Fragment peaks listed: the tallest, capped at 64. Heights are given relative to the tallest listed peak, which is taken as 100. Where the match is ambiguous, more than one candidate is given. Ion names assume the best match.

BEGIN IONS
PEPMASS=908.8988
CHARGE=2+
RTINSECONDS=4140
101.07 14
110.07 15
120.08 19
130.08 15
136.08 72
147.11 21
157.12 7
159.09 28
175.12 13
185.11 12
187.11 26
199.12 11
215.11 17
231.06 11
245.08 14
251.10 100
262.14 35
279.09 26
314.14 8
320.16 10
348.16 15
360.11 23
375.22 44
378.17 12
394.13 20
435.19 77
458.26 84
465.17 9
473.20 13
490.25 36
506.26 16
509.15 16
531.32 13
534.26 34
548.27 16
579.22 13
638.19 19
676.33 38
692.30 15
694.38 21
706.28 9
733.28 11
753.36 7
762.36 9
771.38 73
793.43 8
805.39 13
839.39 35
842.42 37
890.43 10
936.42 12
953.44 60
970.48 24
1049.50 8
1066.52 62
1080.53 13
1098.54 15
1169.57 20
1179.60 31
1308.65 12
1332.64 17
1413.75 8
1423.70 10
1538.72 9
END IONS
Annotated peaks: 147.11 is y1 +K; 262.14 is y2 +D; 375.22 is y3 +I; 490.25 is y4 +D; 676.33 is y5 +W; 839.39 is y6 +Y; 953.44 is y7 +N; 1066.52 is y8 +L; 1179.60 is y9 +L; 1308.65 is y10 +E; 1538.72 is y12 +DD; 279.09 is b2 +DY; 394.13 is b3 +D; 509.15 is b4 +D; 638.19 is b5 +E; 936.42 is y7-NH3; 1049.50 is y8-NH3; 733.28 is b6-H2O; 251.10 is a2; 231.06 is int DD; 245.08 is int DE; 465.17 is int YWD; 579.22 is int NYWD; 136.08 is Y immonium; 159.09 is W immonium
Candidate sequences:
  DYDDELLNYWDIDK	99%
Modifications: none | Elemental formula: C82H113N17O30 | Calculated monoisotopic mass: 1815.7839 Da | Intensity explained: 49% | Backbone bonds with an ion: 12 of 13 | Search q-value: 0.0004 | Observed mass: 1815.783 Da | Order taken from the database: D1-Y2
Likely interfering peptide: DVYGIAWASNWQYAQQAPTDPWR, charge 3, m/z 908.43; its peaks: 175.12 is y1; 378.17 is b3; 435.19 is b4; 548.27 is b5; 771.38 is y6; 805.39 is b7; 842.42 is y7; 970.48 is y8; 1098.54 is y9; 1169.57 is y10; 1332.64 is y11

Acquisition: Digestion of the proteins employed trypsin.